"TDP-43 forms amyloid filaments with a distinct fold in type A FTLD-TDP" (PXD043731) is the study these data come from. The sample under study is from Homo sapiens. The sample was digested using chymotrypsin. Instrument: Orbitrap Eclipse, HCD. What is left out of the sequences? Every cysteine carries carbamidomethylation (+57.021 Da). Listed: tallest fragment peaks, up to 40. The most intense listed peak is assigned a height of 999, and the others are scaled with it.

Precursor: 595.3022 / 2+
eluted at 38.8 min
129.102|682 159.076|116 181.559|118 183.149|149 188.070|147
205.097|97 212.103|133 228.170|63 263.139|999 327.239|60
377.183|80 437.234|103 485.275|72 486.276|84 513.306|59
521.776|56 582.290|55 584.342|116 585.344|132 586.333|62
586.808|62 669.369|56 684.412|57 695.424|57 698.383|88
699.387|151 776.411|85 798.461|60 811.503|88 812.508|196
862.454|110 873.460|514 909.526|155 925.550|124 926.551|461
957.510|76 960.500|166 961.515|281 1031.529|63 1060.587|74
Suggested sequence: ASASPSGRATVW
Posterior probability: 0.90
Elemental formula: C51H80N16O17; Calculated monoisotopic mass: 1188.5887 Da; Intensity explained: 20%; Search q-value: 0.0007; Protein: Protein transport protein Sec31A (SEC31A, O94979); Protein positions: 185-196; Protein's organism: Homo sapiens; Observed mass: 1188.590 Da; Residues whose order the peaks leave open: A1-S2, S6-V11
Marked peaks:
ion	m/z
b2	159.076
y1	205.097
b3-H2O	212.103
y8++	437.234
y7	776.411
y8	873.460
y9	960.500
y10	1031.529
Likely co-fragmented peptide: KVVGEKAVNPF (2+), giving b2 228.170, y2 263.139, b3 327.239, y3 377.183, b5 513.306, b8 811.503, b9 925.550